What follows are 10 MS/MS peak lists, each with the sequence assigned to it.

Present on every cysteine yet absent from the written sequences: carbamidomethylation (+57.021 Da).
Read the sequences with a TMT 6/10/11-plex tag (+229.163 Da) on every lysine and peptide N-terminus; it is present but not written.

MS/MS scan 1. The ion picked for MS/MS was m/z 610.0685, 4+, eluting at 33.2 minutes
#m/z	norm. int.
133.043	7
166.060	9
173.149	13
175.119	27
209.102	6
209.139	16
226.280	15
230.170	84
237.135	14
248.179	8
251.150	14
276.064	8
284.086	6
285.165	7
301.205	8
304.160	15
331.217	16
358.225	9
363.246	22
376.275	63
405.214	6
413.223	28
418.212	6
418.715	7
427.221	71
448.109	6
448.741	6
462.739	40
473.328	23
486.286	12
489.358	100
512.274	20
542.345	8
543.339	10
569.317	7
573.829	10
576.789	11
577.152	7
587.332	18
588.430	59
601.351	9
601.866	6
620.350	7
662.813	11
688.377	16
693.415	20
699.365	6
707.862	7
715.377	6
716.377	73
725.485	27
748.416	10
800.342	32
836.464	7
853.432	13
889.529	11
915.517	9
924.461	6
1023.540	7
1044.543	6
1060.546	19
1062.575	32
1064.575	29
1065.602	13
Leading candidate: QQTQ(+0.98)HAVEGDCDIHVLK [99%]
Theoretical neutral mass: 2436.2473 Da | Neutral mass: 2436.245 Da
Labelled peaks:
* 376.275 = y1
* 489.358 = y2
* 588.430 = y3
* 725.485 = y4
* 363.246 = y4++
* 707.862 = y10++
* 358.225 = b1
* 486.286 = b2
* 587.332 = b3
* 716.377 = b4
* 853.432 = b5
* 427.221 = b5++
* 924.461 = b6
* 462.739 = b6++
* 1023.540 = b7
* 512.274 = b7++
* 576.789 = b8++
* 662.813 = b10++
* 800.342 = b12++
* 569.317 = b3-H2O
* 418.212 = b5-H2O++
* 688.377 = a4
* 209.102 = int(HA)
* 209.139 = int(HV-CO)
* 237.135 = int(HV)
* 251.150 = int(IH)
* 276.064 = int(DC)
* 448.109 = int(GDCD)
* 133.043 = imm. C(cam)
* 230.170 = whole tag

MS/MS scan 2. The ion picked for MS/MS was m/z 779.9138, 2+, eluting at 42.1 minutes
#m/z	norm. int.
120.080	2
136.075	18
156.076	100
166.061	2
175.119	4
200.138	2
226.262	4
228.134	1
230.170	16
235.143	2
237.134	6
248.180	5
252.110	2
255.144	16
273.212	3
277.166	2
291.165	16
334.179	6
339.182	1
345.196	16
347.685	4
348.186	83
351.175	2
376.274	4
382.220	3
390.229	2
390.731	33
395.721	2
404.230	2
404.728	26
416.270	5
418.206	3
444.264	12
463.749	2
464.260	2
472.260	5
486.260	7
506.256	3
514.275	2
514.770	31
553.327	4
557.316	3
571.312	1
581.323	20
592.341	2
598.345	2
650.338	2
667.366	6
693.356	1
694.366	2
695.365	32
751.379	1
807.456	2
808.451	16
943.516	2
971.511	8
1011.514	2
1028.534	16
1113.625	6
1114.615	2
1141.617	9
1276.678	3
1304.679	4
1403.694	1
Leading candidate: DVHNIYGLYVH [99%]
Theoretical neutral mass: 1557.8143 Da | Neutral mass: 1557.813 Da
Labelled peaks:
* 156.076 = y1
* 255.144 = y2
* 418.206 = y3
* 751.379 = y6
* 345.196 = b1
* 444.264 = b2
* 581.323 = b3
* 695.365 = b4
* 808.451 = b5
* 404.728 = b5++
* 971.511 = b6
* 486.260 = b6++
* 1028.534 = b7
* 514.770 = b7++
* 1141.617 = b8
* 571.312 = b8++
* 1304.679 = b9
* 237.134 = y2-H2O
* 395.721 = b5-H2O++
* 1011.514 = b7-NH3
* 506.256 = b7-NH3++
* 416.270 = a2
* 553.327 = a3
* 667.366 = a4
* 943.516 = a6
* 1113.625 = a8
* 1276.678 = a9
* 200.138 = int(NI-CO)
* 228.134 = int(NI)
* 252.110 = int(HN)
* 351.175 = int(VHN)
* 464.260 = int(VHNI)
* 136.075 = imm. Y
* 230.170 = whole tag

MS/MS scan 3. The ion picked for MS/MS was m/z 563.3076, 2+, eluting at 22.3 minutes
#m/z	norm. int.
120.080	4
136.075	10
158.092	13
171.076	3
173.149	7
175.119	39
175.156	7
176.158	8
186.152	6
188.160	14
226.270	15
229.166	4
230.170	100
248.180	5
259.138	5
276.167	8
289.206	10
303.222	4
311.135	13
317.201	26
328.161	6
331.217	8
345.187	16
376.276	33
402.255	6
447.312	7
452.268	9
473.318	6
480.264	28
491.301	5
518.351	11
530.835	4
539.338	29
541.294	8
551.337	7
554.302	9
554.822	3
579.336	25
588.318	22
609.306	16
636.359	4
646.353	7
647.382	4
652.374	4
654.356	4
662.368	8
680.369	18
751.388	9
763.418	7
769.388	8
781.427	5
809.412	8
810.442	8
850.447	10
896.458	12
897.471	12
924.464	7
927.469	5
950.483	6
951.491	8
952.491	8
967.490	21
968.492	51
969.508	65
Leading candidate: SYVTTS(-18.01)TR [85%]
Theoretical neutral mass: 1124.6029 Da | Neutral mass: 1124.601 Da
Labelled peaks:
* 175.119 = y1
* 276.167 = y2
* 345.187 = y3
* 646.353 = y6
* 809.412 = y7
* 317.201 = b1
* 480.264 = b2
* 579.336 = b3
* 781.427 = b5
* 850.447 = b6
* 951.491 = b7
* 158.092 = y1-NH3
* 259.138 = y2-NH3
* 328.161 = y3-NH3
* 662.368 = b4-H2O
* 763.418 = b5-H2O
* 289.206 = a1
* 452.268 = a2
* 551.337 = a3
* 554.302 = precursor-H2O++
* 136.075 = imm. Y
* 230.170 = whole tag
* 952.491 = b7 13C

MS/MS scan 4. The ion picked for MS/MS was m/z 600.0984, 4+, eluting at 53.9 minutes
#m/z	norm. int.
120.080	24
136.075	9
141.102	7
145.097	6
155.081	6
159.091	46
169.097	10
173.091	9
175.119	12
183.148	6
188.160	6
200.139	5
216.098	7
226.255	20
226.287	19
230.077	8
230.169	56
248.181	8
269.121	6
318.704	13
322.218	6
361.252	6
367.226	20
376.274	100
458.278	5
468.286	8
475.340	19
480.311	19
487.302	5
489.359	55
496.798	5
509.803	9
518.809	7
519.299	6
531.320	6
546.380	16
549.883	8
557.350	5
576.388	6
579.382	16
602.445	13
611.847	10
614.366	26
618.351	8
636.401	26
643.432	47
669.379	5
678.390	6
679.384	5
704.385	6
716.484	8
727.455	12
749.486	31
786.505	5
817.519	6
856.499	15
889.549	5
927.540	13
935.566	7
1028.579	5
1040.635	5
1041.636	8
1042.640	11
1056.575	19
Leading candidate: HLVGLWTADNATATNLLK as its M+1 isotope [99%]
Theoretical neutral mass: 2395.3629 Da | Neutral mass: 2396.364 Da (M+1 peak)
Labelled peaks:
* 376.274 = y1
* 489.359 = y2
* 602.445 = y3
* 716.484 = y4
* 367.226 = b1
* 480.311 = b2
* 579.382 = b3
* 636.401 = b4
* 318.704 = b4++
* 749.486 = b5
* 935.566 = b6
* 468.286 = b6++
* 518.809 = b7++
* 611.847 = b9++
* 704.385 = b11++
* 1042.640 = y8-H2O
* 509.803 = b7-H2O++
* 145.097 = int(TA-CO)
* 155.081 = int(TA-H2O)
* 173.091 = int(TA)
* 216.098 = int(TN)
* 230.077 = int(DN)
* 159.091 = imm. W
* 230.169 = whole tag

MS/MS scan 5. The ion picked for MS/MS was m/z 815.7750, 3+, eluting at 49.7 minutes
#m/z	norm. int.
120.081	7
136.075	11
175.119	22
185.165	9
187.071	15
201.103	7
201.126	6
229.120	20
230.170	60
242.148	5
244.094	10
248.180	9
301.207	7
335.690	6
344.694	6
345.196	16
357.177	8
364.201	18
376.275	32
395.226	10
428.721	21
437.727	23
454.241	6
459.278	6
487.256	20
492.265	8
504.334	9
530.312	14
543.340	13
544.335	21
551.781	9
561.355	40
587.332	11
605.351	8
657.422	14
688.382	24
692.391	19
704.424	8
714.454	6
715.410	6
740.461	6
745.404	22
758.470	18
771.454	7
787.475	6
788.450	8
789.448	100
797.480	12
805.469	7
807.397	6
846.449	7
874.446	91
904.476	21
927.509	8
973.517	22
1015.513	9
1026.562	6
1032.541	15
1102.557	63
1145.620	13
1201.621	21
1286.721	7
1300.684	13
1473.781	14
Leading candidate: TAGAGTGEVEVVIQDPMGQK [99%]
Theoretical neutral mass: 2444.2987 Da | Neutral mass: 2444.303 Da
Labelled peaks:
* 376.275 = y1
* 504.334 = y2
* 561.355 = y3
* 692.391 = y4
* 789.448 = y5
* 395.226 = y5++
* 904.476 = y6
* 1032.541 = y7
* 1145.620 = y8
* 459.278 = b3
* 530.312 = b4
* 587.332 = b5
* 688.382 = b6
* 745.404 = b7
* 874.446 = b8
* 973.517 = b9
* 1102.557 = b10
* 1201.621 = b11
* 1300.684 = b12
* 1015.513 = y7-NH3
* 846.449 = a8
* 187.071 = int(GE)
* 229.120 = int(EV)
* 242.148 = int(IQ)
* 244.094 = int(QD)
* 357.177 = int(IQD)
* 230.170 = whole tag

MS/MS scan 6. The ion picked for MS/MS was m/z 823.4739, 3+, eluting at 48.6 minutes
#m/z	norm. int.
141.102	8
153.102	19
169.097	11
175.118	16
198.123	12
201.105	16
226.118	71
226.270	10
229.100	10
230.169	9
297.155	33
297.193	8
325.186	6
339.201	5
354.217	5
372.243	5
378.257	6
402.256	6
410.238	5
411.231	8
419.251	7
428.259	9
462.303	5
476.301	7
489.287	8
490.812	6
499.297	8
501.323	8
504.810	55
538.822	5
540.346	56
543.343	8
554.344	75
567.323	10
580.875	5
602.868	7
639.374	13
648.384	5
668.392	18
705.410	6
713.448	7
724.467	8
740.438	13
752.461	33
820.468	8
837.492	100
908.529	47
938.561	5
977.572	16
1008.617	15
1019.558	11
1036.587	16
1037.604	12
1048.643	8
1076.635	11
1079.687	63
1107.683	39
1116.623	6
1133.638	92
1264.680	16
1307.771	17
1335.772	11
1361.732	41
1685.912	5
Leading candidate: AAGR(+28.03)GIPAGVPMPQAPAGLAGPVR [85%]
Theoretical neutral mass: 2467.4049 Da | Neutral mass: 2467.400 Da
Labelled peaks:
* 175.118 = y1
* 428.259 = y4
* 499.297 = y5
* 740.438 = y8
* 837.492 = y9
* 419.251 = y9++
* 908.529 = y10
* 1036.587 = y11
* 1133.638 = y12
* 567.323 = y12++
* 1264.680 = y13
* 1361.732 = y14
* 1685.912 = y18
* 372.243 = b2
* 476.301 = b8++
* 1008.617 = b9
* 504.810 = b9++
* 1107.683 = b10
* 554.344 = b10++
* 602.868 = b11++
* 1335.772 = b12
* 668.392 = b12++
* 354.217 = y3-NH3
* 411.231 = y4-NH3
* 820.468 = y9-NH3
* 1019.558 = y11-NH3
* 1116.623 = y12-NH3
* 1079.687 = a10
* 1307.771 = a12
* 141.102 = int(PA-CO)
* 169.097 = int(PA)
* 198.123 = int(PQ-CO)
* 201.105 = int(PM-CO)
* 226.118 = int(PQ)
* 229.100 = int(PM)
* 297.155 = int(PQA)
* 325.186 = int(PAGV)
* 339.201 = int(GIPA)
* 410.238 = int(PAGLA)
* 230.169 = whole tag

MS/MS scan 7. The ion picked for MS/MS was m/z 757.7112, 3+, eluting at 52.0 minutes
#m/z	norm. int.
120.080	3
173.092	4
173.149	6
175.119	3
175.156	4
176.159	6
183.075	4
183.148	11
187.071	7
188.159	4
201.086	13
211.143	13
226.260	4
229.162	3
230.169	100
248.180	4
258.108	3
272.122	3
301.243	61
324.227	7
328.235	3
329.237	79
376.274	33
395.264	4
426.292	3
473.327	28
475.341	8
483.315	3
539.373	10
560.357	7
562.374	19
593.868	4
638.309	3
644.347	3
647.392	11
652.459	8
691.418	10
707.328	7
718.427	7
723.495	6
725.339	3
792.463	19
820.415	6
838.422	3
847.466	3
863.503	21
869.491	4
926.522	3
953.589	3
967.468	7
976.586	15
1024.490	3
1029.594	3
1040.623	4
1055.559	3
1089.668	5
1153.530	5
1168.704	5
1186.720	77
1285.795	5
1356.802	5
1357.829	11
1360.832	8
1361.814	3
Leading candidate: AS(+79.97)LGSLEGEAEAEASSPK [90%]
Theoretical neutral mass: 2270.1085 Da | Neutral mass: 2270.112 Da
Labelled peaks:
* 376.274 = y1
* 473.327 = y2
* 560.357 = y3
* 647.392 = y4
* 718.427 = y5
* 847.466 = y6
* 638.309 = b4
* 725.339 = b5
* 838.422 = b6
* 967.468 = b7
* 1024.490 = b8
* 1153.530 = b9
* 483.315 = b3-H3PO4
* 707.328 = b5-H2O
* 820.415 = b6-H2O
* 869.491 = b7-H3PO4
* 926.522 = b8-H3PO4
* 1055.559 = b9-H3PO4
* 230.169 = whole tag

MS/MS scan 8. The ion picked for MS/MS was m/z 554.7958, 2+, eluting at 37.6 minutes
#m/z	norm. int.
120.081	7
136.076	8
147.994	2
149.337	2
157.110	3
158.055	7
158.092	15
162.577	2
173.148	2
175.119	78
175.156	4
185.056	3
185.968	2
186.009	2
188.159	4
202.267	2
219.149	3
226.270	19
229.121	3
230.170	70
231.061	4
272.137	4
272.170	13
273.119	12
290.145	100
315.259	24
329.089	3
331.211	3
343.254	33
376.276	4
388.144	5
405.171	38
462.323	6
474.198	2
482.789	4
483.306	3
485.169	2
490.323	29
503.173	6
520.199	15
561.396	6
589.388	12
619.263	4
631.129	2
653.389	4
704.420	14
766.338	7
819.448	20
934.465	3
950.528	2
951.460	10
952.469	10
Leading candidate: IFVN(+0.98)DDR [99%]
Theoretical neutral mass: 1107.5763 Da | Neutral mass: 1107.577 Da
Labelled peaks:
* 175.119 = y1
* 290.145 = y2
* 405.171 = y3
* 520.199 = y4
* 619.263 = y5
* 766.338 = y6
* 343.254 = b1
* 490.323 = b2
* 589.388 = b3
* 704.420 = b4
* 819.448 = b5
* 934.465 = b6
* 157.110 = y1-H2O
* 158.092 = y1-NH3
* 272.137 = y2-H2O
* 273.119 = y2-NH3
* 388.144 = y3-NH3
* 503.173 = y4-NH3
* 315.259 = a1
* 462.323 = a2
* 561.396 = a3
* 231.061 = int(N(+0.98)D)
* 120.081 = imm. F
* 230.170 = whole tag

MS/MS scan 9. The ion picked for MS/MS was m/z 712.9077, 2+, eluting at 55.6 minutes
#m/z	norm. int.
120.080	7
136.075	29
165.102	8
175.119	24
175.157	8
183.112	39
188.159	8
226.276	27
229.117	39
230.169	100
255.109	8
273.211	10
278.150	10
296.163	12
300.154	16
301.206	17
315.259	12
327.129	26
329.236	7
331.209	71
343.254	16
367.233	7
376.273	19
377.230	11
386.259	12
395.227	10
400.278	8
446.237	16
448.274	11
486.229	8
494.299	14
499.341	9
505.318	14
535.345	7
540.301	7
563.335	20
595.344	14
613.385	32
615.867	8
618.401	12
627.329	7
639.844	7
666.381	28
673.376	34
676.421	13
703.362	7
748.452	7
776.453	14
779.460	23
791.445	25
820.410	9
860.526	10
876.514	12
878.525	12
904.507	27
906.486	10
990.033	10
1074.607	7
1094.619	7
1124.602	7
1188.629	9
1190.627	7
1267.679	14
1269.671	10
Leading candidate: AFFALVTN(+0.98)GVR [99%]
Theoretical neutral mass: 1423.8026 Da | Neutral mass: 1423.801 Da
Labelled peaks:
* 175.119 = y1
* 331.209 = y3
* 446.237 = y4
* 1124.602 = y10
* 301.206 = b1
* 448.274 = b2
* 595.344 = b3
* 666.381 = b4
* 779.460 = b5
* 878.525 = b6
* 1094.619 = b8
* 860.526 = b6-H2O
* 273.211 = a1
* 120.080 = imm. F
* 230.169 = whole tag

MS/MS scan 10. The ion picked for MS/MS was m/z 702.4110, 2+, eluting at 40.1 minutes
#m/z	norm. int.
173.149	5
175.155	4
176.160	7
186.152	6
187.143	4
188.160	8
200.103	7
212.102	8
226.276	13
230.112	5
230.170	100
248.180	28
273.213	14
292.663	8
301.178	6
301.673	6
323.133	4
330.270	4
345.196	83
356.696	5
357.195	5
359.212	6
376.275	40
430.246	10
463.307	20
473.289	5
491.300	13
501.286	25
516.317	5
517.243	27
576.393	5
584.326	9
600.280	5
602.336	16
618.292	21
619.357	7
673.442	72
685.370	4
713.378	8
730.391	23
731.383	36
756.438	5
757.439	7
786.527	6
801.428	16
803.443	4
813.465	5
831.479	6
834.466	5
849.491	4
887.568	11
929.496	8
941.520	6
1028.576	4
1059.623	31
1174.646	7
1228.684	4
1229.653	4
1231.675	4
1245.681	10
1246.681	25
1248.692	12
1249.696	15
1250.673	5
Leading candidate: N(+0.98)GDTLPLSK [99%]
Theoretical neutral mass: 1402.8073 Da | Neutral mass: 1402.807 Da
Labelled peaks:
* 376.275 = y1
* 463.307 = y2
* 576.393 = y3
* 673.442 = y4
* 786.527 = y5
* 887.568 = y6
* 1059.623 = y8
* 345.196 = b1
* 517.243 = b3
* 618.292 = b4
* 731.383 = b5
* 941.520 = b7
* 600.280 = b4-H2O
* 230.170 = whole tag

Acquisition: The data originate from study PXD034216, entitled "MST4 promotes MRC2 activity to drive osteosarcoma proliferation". The biological material was derived from Homo sapiens. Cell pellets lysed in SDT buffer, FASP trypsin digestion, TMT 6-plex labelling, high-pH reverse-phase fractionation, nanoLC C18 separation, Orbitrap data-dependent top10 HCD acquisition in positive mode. Sample conditions: strain: SaOS-2; material: osteosarcoma cells; tmt mix: MST4 overexpression and empty vector control, three replicates each. Peptides were generated by digestion with trypsin. Acquired on Orbitrap Fusion with HCD.